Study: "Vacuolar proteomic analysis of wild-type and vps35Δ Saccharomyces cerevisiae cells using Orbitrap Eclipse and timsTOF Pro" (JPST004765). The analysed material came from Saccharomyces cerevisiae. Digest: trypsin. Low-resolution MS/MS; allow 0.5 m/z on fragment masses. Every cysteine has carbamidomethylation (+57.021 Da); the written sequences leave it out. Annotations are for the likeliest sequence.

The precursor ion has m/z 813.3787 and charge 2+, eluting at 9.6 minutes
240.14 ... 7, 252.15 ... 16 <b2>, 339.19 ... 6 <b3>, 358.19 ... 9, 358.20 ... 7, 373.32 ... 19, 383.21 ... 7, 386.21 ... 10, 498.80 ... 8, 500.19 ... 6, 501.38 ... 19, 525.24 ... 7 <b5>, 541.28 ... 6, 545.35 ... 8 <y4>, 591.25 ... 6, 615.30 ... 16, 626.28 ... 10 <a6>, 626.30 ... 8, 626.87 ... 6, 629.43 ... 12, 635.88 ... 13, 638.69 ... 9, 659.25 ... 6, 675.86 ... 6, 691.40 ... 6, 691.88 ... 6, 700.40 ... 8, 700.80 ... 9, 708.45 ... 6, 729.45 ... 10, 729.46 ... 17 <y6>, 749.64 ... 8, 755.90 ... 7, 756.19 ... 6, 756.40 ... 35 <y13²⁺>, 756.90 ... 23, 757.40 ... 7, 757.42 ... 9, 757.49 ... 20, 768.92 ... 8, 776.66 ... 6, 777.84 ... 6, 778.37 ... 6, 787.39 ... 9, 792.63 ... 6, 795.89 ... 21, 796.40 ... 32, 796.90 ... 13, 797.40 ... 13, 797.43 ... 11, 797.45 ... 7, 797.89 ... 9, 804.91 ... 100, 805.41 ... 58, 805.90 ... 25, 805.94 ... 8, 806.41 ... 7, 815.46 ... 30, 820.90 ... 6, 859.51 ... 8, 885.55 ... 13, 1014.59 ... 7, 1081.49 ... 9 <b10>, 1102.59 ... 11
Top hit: NHSGEENEALLREQ
Estimated confidence: firm, 99%
Chemical formula: C65H104N22O27
Monoisotopic mass: 1624.7441 Da
Share of listed intensity explained: 13%
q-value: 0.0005
Source protein: Protein MEH1 (MEH1, Q02205)
Cleavage: one end was not made by the enzyme
Order not shown by the fragments: G4-E5, E6-E8, A9-L10, L11-Q14